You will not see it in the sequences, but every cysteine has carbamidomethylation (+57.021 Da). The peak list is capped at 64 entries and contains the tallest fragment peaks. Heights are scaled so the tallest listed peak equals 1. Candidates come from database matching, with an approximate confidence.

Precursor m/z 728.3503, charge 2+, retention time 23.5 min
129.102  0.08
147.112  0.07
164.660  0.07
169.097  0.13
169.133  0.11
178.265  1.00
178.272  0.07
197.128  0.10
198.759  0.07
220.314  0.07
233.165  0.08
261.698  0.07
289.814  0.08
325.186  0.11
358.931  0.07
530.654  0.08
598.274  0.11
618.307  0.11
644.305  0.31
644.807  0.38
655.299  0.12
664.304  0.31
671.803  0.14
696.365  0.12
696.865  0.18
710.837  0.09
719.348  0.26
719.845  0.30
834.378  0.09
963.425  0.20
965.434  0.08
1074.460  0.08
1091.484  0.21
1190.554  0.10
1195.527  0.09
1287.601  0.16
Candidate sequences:
1. PAPVQEESPSSEAK: 0.99
Elemental formula: C61H98N16O25
Precursor error: -2.0 ppm
Protein: MAP7 domain containing 1 (MAP7D1, A0A2I3NEY7)
Order not shown by the fragments: P1-A2, E7-S8, P9-A13
Fragment annotation: y1-H2O (129.102), y1 (147.112), b2 (169.097), int PVQ (325.186), y6 (618.307), y12++ (644.305), y12++ isotope (644.807), precursor-H2O++ (719.348), precursor-NH3++ (719.845), y8 (834.378), y9 (963.425), y10-NH3 (1074.460), y10 (1091.484), y11 (1190.554), y12 (1287.601)

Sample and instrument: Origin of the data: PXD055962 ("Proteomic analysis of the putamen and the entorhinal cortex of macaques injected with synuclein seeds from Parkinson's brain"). Sample details: organism: Papio (baboon). The peptides come from proteins digested with trypsin. These are HCD spectra acquired on Orbitrap Fusion Lumos.